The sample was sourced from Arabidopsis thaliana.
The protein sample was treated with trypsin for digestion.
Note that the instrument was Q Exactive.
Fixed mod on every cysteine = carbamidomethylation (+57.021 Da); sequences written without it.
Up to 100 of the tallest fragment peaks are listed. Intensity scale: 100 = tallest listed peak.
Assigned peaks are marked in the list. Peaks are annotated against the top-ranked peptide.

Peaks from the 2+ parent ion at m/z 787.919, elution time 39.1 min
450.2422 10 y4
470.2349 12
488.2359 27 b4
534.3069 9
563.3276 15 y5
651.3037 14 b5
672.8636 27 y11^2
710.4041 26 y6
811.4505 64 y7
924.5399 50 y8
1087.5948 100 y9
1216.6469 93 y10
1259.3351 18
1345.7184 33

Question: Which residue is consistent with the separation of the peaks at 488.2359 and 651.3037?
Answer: For a gap of 163.0678, the match is tyrosine (Y), with residue mass 163.0633.

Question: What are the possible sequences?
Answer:
- TEKEYLTFLAGFR - 99%

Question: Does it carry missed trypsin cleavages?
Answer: Total missed: 1 (after K3).

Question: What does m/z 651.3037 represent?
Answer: At m/z 651.3037 the ion is b5, which denotes the first 5 residues (TEKEY), charge 1+.